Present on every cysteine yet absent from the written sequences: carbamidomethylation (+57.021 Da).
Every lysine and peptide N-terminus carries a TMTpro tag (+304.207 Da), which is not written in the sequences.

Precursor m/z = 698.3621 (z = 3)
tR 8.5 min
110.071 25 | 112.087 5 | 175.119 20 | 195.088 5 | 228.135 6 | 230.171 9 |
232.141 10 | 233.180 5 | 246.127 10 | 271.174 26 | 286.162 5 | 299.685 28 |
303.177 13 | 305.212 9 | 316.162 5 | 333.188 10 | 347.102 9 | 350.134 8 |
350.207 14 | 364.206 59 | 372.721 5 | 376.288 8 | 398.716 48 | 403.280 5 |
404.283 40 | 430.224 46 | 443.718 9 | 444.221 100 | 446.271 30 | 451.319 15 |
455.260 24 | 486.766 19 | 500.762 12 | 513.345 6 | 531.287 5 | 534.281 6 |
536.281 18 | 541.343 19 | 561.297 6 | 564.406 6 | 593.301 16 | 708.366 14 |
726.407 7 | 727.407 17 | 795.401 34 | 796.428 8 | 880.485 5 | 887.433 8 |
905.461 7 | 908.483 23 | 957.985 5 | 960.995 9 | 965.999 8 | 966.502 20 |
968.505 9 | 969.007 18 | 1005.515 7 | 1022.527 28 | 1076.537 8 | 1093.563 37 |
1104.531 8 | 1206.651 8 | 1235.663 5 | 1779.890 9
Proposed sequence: VHGECIANLSFDITGR (99%)
Chemical formula: C84[13C]7H146N24[15N]2O28S | Theoretical neutral mass: 2092.0696 Da | Intensity explained: 64% | From protein: Transducin beta-like protein 2 (TBL2, Q9Y4P3) | Species: Homo sapiens
What each peak is:
444.221  b5²⁺
364.206  b4²⁺
404.283  b1
1093.563  y10
795.401  y7
446.271  y4
1022.527  y9
299.685  b3²⁺
271.174  b2²⁺
110.071  H immonium
908.483  y8
175.119  y1
541.343  b2
536.281  b7²⁺
727.407  b4
593.301  b8²⁺
708.366  y6
500.762  b6²⁺
333.188  y3
232.141  y2
305.212  cleaved tag
347.102  int(GEC)
350.134  int(SFD)
887.433  b5
1076.537  y10-NH3
1206.651  y11
376.288  a1
228.135  int(NL)
513.345  a2
561.297  y5
195.088  int(HG)
112.087  R-NH3 immonium
316.162  y3-NH3

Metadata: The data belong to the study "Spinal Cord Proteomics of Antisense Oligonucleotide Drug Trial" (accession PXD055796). The specimen is from Homo sapiens. Sample details: run type: fraction series; material: spinal cord tissue; extract: high-pH reversed-phase peptide fraction; fraction: 87. Protease for the digest: trypsin. Instrument: Orbitrap Astral, HCD.